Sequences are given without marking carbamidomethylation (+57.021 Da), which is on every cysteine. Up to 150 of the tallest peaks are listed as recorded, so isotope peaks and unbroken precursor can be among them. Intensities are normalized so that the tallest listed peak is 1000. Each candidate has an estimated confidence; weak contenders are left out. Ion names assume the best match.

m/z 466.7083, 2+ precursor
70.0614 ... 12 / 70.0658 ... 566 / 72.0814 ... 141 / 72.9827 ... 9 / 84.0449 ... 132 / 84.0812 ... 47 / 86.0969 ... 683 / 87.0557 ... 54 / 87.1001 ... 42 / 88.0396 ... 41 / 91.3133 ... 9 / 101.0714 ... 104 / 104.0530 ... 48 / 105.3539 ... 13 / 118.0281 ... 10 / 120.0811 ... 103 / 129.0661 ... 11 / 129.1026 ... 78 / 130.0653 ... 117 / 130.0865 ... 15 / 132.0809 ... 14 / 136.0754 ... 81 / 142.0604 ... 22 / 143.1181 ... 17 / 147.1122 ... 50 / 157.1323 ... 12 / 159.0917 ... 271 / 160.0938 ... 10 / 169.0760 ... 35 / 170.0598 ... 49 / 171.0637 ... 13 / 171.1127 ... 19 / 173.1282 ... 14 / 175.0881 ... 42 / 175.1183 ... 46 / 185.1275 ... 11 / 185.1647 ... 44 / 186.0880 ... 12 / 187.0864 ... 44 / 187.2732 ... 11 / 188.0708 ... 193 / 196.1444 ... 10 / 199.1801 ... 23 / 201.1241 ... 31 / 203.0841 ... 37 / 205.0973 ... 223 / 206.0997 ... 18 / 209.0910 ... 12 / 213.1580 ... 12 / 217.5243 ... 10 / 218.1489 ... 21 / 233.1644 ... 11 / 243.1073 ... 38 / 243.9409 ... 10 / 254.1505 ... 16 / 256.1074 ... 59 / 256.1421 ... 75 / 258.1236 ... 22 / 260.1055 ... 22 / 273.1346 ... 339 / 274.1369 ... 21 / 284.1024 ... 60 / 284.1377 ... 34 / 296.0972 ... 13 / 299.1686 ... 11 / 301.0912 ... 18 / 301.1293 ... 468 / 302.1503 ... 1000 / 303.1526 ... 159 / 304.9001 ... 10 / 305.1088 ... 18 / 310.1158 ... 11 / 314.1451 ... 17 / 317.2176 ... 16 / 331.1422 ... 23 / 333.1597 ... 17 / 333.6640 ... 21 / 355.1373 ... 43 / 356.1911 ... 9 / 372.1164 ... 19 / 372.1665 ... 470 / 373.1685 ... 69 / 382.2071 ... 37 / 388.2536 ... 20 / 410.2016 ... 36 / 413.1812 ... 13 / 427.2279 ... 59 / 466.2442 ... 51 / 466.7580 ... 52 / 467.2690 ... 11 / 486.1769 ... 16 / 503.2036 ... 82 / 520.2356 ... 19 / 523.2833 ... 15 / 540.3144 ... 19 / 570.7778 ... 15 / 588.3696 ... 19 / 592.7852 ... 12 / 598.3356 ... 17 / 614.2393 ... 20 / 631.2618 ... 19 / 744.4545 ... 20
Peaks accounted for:
mz,ion
205.0973,y1 +W
302.1503,y2 +P
301.1293,b2 +NW
372.1665,b3 +A
503.2036,b4 +M
631.2618,b5 +Q
187.0864,y1-H2O
284.1377,y2-H2O
413.1812,y3-NH3
284.1024,b2-NH3
355.1373,b3-NH3
486.1769,b4-NH3
614.2393,b5-NH3
87.0557,a1
273.1346,a2
175.0881,internal AM-CO
203.0841,internal AM
258.1236,internal WA
260.1055,internal MQ
331.1422,internal AMQ
70.0658,imm(P)
84.0449,imm(Q-NH3)
101.0714,imm(Q)
104.0530,imm(M)
159.0917,imm(W)
160.0938,imm(W)+i
206.0997,y1+i
274.1369,a2+i
303.1526,y2+i
373.1685,b3+i
Candidate peptides: {"NWAMQPW": "95%"}
Monoisotopic mass: 931.4011 Da | Share of listed intensity explained: 61% | Backbone bonds with an ion: 5 of 6 | Protein: Complex I-49kD (PSYICH_LOCUS192, A0A9P0CHT5) | Location: 62-68 | Species: Psylliodes chrysocephalus | Observed mass: 931.402 Da

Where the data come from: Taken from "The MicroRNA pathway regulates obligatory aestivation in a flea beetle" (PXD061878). The sample was prepared from Psylliodes chrysocephalus. Recorded for this sample: material: whole body, adult females (pool of 4). The protease used was trypsin. MS instrument: Q Exactive | fragmentation: HCD.